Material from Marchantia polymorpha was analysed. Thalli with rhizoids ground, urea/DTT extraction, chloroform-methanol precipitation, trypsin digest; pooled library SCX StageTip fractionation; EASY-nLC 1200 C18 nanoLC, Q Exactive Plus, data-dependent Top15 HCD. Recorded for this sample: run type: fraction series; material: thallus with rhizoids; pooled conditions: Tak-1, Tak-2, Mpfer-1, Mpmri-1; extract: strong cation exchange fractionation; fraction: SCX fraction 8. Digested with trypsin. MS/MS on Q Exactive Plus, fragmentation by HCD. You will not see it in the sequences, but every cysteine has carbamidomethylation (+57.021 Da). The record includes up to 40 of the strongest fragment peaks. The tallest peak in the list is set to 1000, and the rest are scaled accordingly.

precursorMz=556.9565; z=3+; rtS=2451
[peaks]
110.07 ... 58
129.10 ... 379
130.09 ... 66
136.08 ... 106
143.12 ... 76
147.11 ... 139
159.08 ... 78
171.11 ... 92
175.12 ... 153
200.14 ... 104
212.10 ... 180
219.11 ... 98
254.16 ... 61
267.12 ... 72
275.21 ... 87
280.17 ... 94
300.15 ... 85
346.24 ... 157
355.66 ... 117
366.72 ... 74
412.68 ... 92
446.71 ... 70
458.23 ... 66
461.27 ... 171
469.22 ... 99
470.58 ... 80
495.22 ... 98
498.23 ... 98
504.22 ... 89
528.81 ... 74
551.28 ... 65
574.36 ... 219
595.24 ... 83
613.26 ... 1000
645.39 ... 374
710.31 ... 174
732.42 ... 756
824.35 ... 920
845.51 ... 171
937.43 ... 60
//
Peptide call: RPEDDPNLSALDAKK
Confidence: high
Modified residues: none
Precursor mass error: -0.1 ppm
Matched intensity: 85%
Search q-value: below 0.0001
Protein match: Uncharacterized protein (AXG93_4486s1060, A0A176WBD5)
Location: 261-275
Taxon: Marchantia polymorpha
Measured neutral mass: 1667.848 Da
Stretches of unproven order: R1-P2, E3-D4
Labelled peaks:
129.10,y1-H2O
130.09,y1-NH3
147.11,y1
159.08,int SA
200.14,int AK
212.10,int PN
254.16,b2
275.21,y2
300.15,int ALD
346.24,y3
355.66,b6(2+)
366.72,y7(2+)
412.68,b7(2+)
461.27,y4
469.22,b8(2+)
498.23,b4
504.22,b9-NH3(2+)
528.81,y10(2+)
551.28,prec-NH3(3+)
574.36,y5
595.24,b5-H2O
613.26,b5
645.39,y6
710.31,b6
732.42,y7
824.35,b7
845.51,y8
937.43,b8